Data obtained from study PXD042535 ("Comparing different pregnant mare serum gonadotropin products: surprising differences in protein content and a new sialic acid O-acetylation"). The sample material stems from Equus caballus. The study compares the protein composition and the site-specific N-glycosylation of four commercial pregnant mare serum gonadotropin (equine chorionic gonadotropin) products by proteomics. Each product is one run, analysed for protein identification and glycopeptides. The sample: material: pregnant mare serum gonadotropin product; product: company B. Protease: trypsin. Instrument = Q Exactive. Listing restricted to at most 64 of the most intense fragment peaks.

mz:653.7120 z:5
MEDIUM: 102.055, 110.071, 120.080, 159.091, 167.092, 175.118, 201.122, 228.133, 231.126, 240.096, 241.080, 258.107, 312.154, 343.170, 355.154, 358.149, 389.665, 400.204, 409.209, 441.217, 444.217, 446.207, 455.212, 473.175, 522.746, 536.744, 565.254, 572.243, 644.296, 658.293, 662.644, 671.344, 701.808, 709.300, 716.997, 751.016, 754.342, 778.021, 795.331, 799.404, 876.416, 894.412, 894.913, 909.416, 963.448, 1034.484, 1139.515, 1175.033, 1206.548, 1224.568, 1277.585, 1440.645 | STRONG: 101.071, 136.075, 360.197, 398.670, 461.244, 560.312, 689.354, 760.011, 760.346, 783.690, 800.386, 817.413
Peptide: H(+57.02)YDVHSLYGWSQTRPTYEAVQEVTGQR (prob. 45%); or (+57.02)-HYDVHSLYGWSQTRPTYEAVQEVTGQR (prob. 30%)
Positional isomers that this scan does not fully resolve.
Observed mass: 3263.524 Da
Fragment matches, assuming the first: 101.071 Q immonium, 102.055 E immonium, 110.071 H immonium, 136.075 Y immonium, 159.091 W immonium, 167.092 a1, 175.118 y1, 201.122 int(SL), 228.133 int(VQ), 231.126 y4²⁺, 240.096 int(QE-H2O), 258.107 int(QE), 343.170 y3-NH3, 355.154 b5²⁺, 358.149 b2, 360.197 y3, 389.665 b6-H2O²⁺, 398.670 b6²⁺, 400.204 y7-H2O²⁺, 409.209 y7²⁺, 444.217 y4-NH3, 446.207 b7-H2O²⁺, 455.212 b7²⁺, 461.244 y4, 473.175 b3, 536.744 b8²⁺, 560.312 y5, 565.254 b9²⁺, 572.243 b4, 658.293 b10²⁺, 662.644 b16³⁺, 671.344 y6-H2O, 689.354 y6, 701.808 b11²⁺, 709.300 b5, 716.997 b17³⁺, 760.011 b18³⁺, 760.346 b18³⁺ 13C, 783.690 b19³⁺, 799.404 y7-H2O, 800.386 y7-NH3, 817.413 y7, 894.412 b14²⁺, 894.913 b14²⁺ 13C, 909.416 b7, 1139.515 b18²⁺, 1175.033 b19²⁺, 1224.568 b20²⁺